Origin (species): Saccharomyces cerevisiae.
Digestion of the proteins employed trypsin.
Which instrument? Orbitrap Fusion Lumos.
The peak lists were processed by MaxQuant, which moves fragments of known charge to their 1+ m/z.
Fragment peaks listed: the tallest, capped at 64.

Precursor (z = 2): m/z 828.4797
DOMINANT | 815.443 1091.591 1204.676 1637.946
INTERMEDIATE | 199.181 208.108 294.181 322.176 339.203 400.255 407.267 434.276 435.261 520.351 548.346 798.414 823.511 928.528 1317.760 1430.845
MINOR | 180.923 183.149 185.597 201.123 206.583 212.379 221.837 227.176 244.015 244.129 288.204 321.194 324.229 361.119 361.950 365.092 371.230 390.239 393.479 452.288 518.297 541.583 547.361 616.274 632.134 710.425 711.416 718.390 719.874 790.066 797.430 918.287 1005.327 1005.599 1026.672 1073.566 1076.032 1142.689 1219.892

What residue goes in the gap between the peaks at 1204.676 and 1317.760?
Gap 113.084: leucine or isoleucine (L/I), residue mass 113.084.

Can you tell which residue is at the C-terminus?
The residue is arginine (R).

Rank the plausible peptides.
1. QPILIYIPPFGELR [99%]

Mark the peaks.
- 288.204: y2
- 718.390: y6
- 815.443: y7
- 928.528: y8
- 1091.591: y9
- 1204.676: y10
- 1317.760: y11
- 1430.845: y12
- 339.203: b3
- 452.288: b4
- 797.430: y7-H2O
- 798.414: y7-NH3
- 208.108: b2-H2O
- 321.194: b3-H2O
- 322.176: b3-NH3
- 434.276: b4-H2O
- 435.261: b4-NH3
- 547.361: b5-H2O
- 548.346: b5-NH3
- 710.425: b6-H2O
- 711.416: b6-NH3
- 823.511: b7-H2O
- 199.181: internal IL-CO
- 227.176: internal IL
- 324.229: internal PIL
- 390.239: internal LIY

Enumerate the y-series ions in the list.
y2, y6, y7, y8, y9, y10, y11 and y12.

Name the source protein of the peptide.
Acetyl-CoA carboxylase, mitochondrial (HFA1, P32874), residues 2029 to 2042.

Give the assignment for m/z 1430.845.
The ion y12 gives the peak at m/z 1430.845; it corresponds to the last 12 residues (ILIYIPPFGELR), charge 1+.

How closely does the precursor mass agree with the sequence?
The theoretical m/z is 828.4796, which gives an error of +0.1 ppm.